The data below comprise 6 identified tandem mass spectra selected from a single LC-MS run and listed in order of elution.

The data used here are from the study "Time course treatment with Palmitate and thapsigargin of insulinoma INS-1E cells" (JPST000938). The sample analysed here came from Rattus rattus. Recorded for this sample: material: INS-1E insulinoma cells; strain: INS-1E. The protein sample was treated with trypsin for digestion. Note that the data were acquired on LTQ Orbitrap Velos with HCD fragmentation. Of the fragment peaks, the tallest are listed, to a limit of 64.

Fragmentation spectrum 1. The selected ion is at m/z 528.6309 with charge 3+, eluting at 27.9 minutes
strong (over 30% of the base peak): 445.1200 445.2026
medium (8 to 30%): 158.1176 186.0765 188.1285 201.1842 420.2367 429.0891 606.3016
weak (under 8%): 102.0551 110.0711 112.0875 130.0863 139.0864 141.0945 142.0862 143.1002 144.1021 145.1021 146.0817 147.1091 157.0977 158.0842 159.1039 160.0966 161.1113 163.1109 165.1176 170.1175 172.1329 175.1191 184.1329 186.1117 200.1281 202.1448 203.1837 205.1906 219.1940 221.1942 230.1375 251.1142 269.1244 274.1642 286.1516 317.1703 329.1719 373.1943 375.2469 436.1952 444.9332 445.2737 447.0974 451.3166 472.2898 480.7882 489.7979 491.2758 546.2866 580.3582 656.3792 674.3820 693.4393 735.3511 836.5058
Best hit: (itraq8)-DADERIEK(itraq8), 0.90
Calculated mass: 1582.8776 Da | Share of listed intensity explained: 13% | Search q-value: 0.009 | Observed mass: 1582.871 Da | Order not fixed by the main ion series: none
Labelled peaks: 102.0551 -> immonium E; 112.0875 -> immonium R-NH3; 420.2367 -> b1; 451.3166 -> y1; 480.7882 -> y5-H2O++; 489.7979 -> y5++; 491.2758 -> b2; 580.3582 -> y2; 606.3016 -> b3; 693.4393 -> y3; 735.3511 -> b4

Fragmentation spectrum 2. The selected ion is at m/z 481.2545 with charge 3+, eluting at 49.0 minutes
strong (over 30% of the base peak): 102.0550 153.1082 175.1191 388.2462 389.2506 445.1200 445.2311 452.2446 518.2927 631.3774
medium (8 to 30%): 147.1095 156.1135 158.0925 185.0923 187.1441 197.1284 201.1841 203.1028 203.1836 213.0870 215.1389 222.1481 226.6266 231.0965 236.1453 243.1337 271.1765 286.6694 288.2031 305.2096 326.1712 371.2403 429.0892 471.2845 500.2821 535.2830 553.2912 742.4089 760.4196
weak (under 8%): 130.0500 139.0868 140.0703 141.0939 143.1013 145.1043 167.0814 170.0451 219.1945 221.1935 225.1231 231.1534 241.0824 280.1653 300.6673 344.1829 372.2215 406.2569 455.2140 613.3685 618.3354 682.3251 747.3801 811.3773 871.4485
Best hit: (itraq8)-M(ox)TEELETLR, 0.99
Calculated mass: 1440.7437 Da | Share of listed intensity explained: 60% | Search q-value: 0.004 | Observed mass: 1440.742 Da | Order not fixed by the main ion series: none
Labelled peaks: 102.0550 -> immonium E; 158.0925 -> y1-NH3; 175.1191 -> y1; 187.1441 -> internal-TL-CO; 197.1284 -> internal-TL-H2O; 203.1028 -> internal-TE-CO; 213.0870 -> internal-TE-H2O; 215.1389 -> internal-TL; 225.1231 -> internal-EL-H2O; 231.0965 -> internal-TE; 243.1337 -> internal-EL; 271.1765 -> y2-NH3; 288.2031 -> y2; 305.2096 -> cleaved tag; 326.1712 -> internal-LET-H2O; 344.1829 -> internal-LET; 371.2403 -> y3-H2O; 372.2215 -> y3-NH3; 389.2506 -> y3; 445.2311 -> y7++; 452.2446 -> b1; 500.2821 -> y4-H2O; 518.2927 -> y4; 535.2830 -> b2-H2O; 553.2912 -> b2; 613.3685 -> y5-H2O; 618.3354 -> b3-CH4SO; 631.3774 -> y5; 742.4089 -> y6-H2O; 747.3801 -> b4-CH4SO; 760.4196 -> y6; 811.3773 -> b4; 871.4485 -> y7-H2O

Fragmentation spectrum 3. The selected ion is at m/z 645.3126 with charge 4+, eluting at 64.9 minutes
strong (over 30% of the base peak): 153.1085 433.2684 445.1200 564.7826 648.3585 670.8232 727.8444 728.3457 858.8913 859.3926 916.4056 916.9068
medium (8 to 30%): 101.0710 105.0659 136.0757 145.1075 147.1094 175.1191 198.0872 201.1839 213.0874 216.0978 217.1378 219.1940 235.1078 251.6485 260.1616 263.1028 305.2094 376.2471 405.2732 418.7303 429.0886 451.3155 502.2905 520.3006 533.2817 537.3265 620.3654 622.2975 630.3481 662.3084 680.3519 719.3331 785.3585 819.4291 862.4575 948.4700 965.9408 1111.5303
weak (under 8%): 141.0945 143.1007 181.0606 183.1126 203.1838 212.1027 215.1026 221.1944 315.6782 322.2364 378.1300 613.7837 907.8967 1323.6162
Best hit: (itraq8)-QSQVDFDNPDYERFPNFR, 0.99
Calculated mass: 2577.2191 Da | Share of listed intensity explained: 76% | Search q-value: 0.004 | Observed mass: 2577.221 Da | Order not fixed by the main ion series: Y11-E12, P15-F17
Labelled peaks: 101.0710 -> immonium Q; 136.0757 -> immonium Y; 175.1191 -> y1; 198.0872 -> internal-SQ-H2O; 212.1027 -> internal-NP; 213.0874 -> internal-PD; 215.1026 -> internal-VD; 216.0978 -> internal-SQ; 235.1078 -> internal-DF-CO; 263.1028 -> internal-DF; 305.2094 -> cleaved tag; 378.1300 -> internal-DFD; 405.2732 -> a1; 418.7303 -> y6++; 433.2684 -> b1; 502.2905 -> b2-H2O; 520.3006 -> b2; 533.2817 -> y4; 564.7826 -> y8++; 613.7837 -> y9-NH3++; 620.3654 -> a3; 622.2975 -> y9++; 630.3481 -> b3-H2O; 648.3585 -> b3; 662.3084 -> y10-NH3++; 670.8232 -> y10++; 680.3519 -> y5; 719.3331 -> y11-NH3++; 727.8444 -> y11++; 728.3457 -> y11++ M+1; 785.3585 -> y12++; 819.4291 -> y6-NH3; 858.8913 -> y13++; 859.3926 -> y13++ M+1; 862.4575 -> b5; 907.8967 -> y14-NH3++; 916.4056 -> y14++; 916.9068 -> y14++ M+1; 948.4700 -> y7-NH3; 965.9408 -> y15++; 1111.5303 -> y8-NH3; 1323.6162 -> y10-NH3

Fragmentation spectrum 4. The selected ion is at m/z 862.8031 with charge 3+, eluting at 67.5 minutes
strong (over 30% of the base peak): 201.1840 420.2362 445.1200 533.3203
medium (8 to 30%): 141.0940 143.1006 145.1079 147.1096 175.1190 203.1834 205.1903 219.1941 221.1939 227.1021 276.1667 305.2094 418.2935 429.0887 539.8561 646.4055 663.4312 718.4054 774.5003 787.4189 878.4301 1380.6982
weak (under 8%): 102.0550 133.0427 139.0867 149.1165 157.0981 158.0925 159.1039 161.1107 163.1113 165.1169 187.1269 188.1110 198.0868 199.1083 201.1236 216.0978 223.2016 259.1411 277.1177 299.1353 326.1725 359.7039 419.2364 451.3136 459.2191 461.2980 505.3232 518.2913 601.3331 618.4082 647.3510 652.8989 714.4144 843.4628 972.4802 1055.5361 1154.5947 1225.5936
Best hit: (itraq8)-DILK(itraq8)PEVM(ox)EEIM(ox)LETR, 0.99
Calculated mass: 2585.3906 Da | Share of listed intensity explained: 39% | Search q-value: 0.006 | Observed mass: 2585.387 Da | Order not fixed by the main ion series: P5-E6, V7-M12, L13-E14
Labelled peaks: 102.0550 -> immonium E; 158.0925 -> y1-NH3; 175.1190 -> y1; 259.1411 -> y2-NH3; 276.1667 -> y2; 305.2094 -> cleaved tag; 326.1725 -> internal-PEV; 420.2362 -> b1; 505.3232 -> a2; 518.2913 -> y4; 533.3203 -> b2; 539.8561 -> b4++; 601.3331 -> y5-CH4SO; 618.4082 -> a3; 646.4055 -> b3; 652.8989 -> b6++; 714.4144 -> y6-CH4SO; 843.4628 -> y7-CH4SO

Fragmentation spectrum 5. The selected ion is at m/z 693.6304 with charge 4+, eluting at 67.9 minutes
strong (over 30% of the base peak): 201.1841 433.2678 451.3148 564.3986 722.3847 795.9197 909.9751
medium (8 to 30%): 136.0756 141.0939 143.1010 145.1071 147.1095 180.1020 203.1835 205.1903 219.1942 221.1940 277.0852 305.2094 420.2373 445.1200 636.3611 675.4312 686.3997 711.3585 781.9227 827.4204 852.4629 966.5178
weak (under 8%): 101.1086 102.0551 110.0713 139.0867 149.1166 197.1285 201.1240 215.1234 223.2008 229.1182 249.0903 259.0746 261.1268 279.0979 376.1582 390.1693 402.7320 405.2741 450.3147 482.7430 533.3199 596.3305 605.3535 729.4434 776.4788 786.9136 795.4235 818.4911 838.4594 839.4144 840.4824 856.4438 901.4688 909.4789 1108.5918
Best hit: (itraq8)-QYDAGK(itraq8)DGFIDLM(ox)ELK(itraq8), 0.99
Calculated mass: 2770.4979 Da | Share of listed intensity explained: 63% | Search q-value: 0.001 | Observed mass: 2770.492 Da | Order not fixed by the main ion series: A4-G5, D7-G8, M13-E14
Labelled peaks: 102.0551 -> immonium E; 136.0756 -> immonium Y; 201.1240 -> internal-ID-CO; 229.1182 -> internal-ID; 249.0903 -> internal-M(ox)E-CO; 259.0746 -> internal-M(ox)E-H2O; 261.1268 -> internal-LM(ox); 277.0852 -> internal-M(ox)E; 279.0979 -> internal-YD; 305.2094 -> cleaved tag; 376.1582 -> internal-DLM(ox); 390.1693 -> internal-LM(ox)E; 405.2741 -> a1; 433.2678 -> b1; 451.3148 -> y1; 564.3986 -> y2; 596.3305 -> b2; 605.3535 -> internal-GK(itraq8)D; 636.3611 -> b6++; 675.4312 -> y3-H2O; 711.3585 -> b3; 722.3847 -> b8++; 776.4788 -> y4-CH4SO; 786.9136 -> b9-H2O++; 795.9197 -> b9++; 839.4144 -> b5; 840.4824 -> y4; 852.4629 -> b10++; 901.4688 -> b11-NH3++; 909.9751 -> b11++; 966.5178 -> b12++

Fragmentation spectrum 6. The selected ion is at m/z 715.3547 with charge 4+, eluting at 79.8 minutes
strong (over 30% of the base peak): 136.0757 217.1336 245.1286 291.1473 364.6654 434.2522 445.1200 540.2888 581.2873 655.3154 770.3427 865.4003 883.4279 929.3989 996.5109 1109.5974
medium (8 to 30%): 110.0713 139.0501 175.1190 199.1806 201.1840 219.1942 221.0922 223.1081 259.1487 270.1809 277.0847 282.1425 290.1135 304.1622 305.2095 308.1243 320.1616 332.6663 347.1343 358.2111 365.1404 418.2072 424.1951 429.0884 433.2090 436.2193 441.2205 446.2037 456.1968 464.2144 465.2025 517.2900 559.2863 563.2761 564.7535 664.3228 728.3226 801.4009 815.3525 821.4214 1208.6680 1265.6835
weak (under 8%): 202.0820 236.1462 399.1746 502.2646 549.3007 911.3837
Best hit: (itraq8)-EM(ox)M(ox)SNPFLGSYGVIILDDVHER, 0.99
Calculated mass: 2857.3933 Da | Share of listed intensity explained: 76% | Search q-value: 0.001 | Observed mass: 2857.390 Da | Order not fixed by the main ion series: P6-Y11
Labelled peaks: 110.0713 -> immonium H; 136.0757 -> immonium Y; 175.1190 -> y1; 202.0820 -> internal-SN; 217.1336 -> internal-PF-CO; 221.0922 -> internal-YG; 245.1286 -> internal-PF; 270.1809 -> internal-GVI; 290.1135 -> internal-GSY-H2O; 304.1622 -> y2; 305.2095 -> cleaved tag; 308.1243 -> internal-GSY; 320.1616 -> internal-YGV; 358.2111 -> internal-PFL; 365.1404 -> internal-GSYG; 424.1951 -> y3-NH3; 433.2090 -> y7-H2O++; 434.2522 -> b1; 441.2205 -> y3; 446.2037 -> internal-SNPF; 502.2646 -> internal-PFLGS; 517.2900 -> b2-CH4SO; 540.2888 -> y4; 563.2761 -> b2-H2O; 581.2873 -> b2; 655.3154 -> y5; 664.3228 -> b3-CH4SO; 728.3226 -> b3; 770.3427 -> y6; 815.3525 -> b4; 865.4003 -> b5-CH4SO; 883.4279 -> y7; 911.3837 -> b5-H2O; 929.3989 -> b5; 996.5109 -> y8; 1109.5974 -> y9; 1208.6680 -> y10; 1265.6835 -> y11